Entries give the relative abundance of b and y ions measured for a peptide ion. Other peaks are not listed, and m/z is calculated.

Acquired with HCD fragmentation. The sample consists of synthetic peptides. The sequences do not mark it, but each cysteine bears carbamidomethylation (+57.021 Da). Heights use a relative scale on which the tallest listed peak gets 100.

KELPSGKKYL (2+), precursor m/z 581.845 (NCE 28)
132.102 23 y1
258.145 11 b2
295.165 26 y2
371.229 46 b3
423.260 10 y3
434.766 9 b8²⁺
453.276 14 y8²⁺
516.298 38 b9²⁺
695.409 8 y6
740.430 16 b7
792.461 100 y7
868.525 20 b8
905.545 33 y8
1034.588 21 y9

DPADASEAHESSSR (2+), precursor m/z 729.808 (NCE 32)
175.119 4 y1
213.087 26 b2
284.124 24 b3
399.151 34 b4
436.215 23 y4
470.188 17 b5
495.218 12 y9²⁺
530.736 14 y10²⁺
565.258 18 y5
588.250 21 y11²⁺
623.768 19 y12²⁺
672.295 100 y13²⁺
702.317 41 y6
757.300 9 b8
773.354 36 y7
902.396 23 y8
989.428 51 y9
1023.401 9 b10
1060.465 38 y10
1175.492 55 y11
1246.529 22 y12

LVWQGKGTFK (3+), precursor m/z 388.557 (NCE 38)
147.113 75 y1
213.160 14 b2
294.181 59 y2
395.229 29 y3
452.250 95 y4
476.256 6 y8²⁺
509.279 9 b9²⁺
580.345 22 y5
637.367 100 y6
765.425 26 y7
951.505 6 y8

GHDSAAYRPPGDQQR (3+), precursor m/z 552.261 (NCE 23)
175.119 1 y1
195.088 32 b2
310.115 11 b3
397.147 3 b4
399.199 1 y7²⁺
429.696 4 b8²⁺
431.236 6 y3
468.184 4 b5
477.249 2 y8²⁺
539.221 3 b6
546.263 37 y4
558.781 8 y9²⁺
594.299 17 y10²⁺
612.773 8 b12²⁺
629.818 13 y11²⁺
673.334 38 y12²⁺
700.337 1 y6
702.284 1 b7
730.847 100 y13²⁺
740.832 1 b14²⁺
797.390 3 y7

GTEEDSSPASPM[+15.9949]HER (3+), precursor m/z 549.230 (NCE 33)
159.076 29 b2
175.119 14 y1
288.119 4 b3
304.162 5 y2
343.158 22 y5²⁺
386.674 13 y6²⁺
422.193 4 y7²⁺
441.220 9 y3
470.719 100 y8²⁺
514.235 22 y9²⁺
557.751 18 y10²⁺
588.256 6 y4
615.264 36 y11²⁺
679.786 25 y12²⁺
685.309 52 y5
744.307 15 y13²⁺
772.341 28 y6
843.378 13 y7
940.431 37 y8
1027.463 5 y9